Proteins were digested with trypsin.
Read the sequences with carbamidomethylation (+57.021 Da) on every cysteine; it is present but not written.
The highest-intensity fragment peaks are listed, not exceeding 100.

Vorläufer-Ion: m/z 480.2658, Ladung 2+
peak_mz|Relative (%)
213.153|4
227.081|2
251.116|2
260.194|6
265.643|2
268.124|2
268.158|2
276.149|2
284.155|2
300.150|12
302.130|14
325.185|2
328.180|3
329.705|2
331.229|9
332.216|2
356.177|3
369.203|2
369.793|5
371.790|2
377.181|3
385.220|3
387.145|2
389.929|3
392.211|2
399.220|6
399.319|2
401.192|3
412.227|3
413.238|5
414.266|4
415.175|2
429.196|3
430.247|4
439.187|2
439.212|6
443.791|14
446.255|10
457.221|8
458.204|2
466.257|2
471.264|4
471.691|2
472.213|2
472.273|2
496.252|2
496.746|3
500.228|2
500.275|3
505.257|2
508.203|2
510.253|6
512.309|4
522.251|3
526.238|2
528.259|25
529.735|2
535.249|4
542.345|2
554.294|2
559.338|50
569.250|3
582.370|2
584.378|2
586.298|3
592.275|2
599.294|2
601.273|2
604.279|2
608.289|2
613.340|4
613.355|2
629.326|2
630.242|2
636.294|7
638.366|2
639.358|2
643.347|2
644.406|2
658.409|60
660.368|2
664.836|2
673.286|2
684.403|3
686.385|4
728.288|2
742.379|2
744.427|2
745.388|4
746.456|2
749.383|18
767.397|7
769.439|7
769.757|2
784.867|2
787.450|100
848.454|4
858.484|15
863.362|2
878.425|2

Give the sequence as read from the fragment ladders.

The 2+ precursor ion, m/z 480.2658, has neutral mass 958.517 Da.

y series, reading in from the C-terminus, initial value water plus a proton (19.018):
y2 260.194: +241.176 = possibly K + L/I (order not shown)
y3 331.229: +71.035 = A
y4 446.255: +115.026 = D
y5 559.338: +113.083 = L/I
y6 658.409: +99.071 = V
y7 787.450: +129.041 = E
y8 858.484: +71.034 = A
Last y -> MH+ (whole peptide): 101.04 = T

For the b series, read from the N-terminus and start from a proton (1.007):
b? 302.130: +301.123 = possibly D + W (order not shown)
b? 401.192: +99.062 = V

Result: TAEVLDA<gap 241.176>, incomplete where a mass is shown. Read L as L or I.

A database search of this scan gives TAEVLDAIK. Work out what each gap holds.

241.176 = IK (calculated 241.179)
The whole peptide comes to 958.534 Da, against 958.517 measured.

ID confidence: 99%
Peaks accounted for: 787.450 is y7; 658.409 is y6; 559.338 is y5; 858.484 is y8; 302.130 is b3; 300.150 is int(AEV); 446.255 is y4; 331.229 is y3; 457.221 is int(EVLD); 769.439 is y7-H2O; 399.220 is int(VLDA); 260.194 is y2; 471.264 is p-H2O++; 385.220 is y7-H2O++; 328.180 is int(VLD); 401.192 is b4; 329.705 is y6++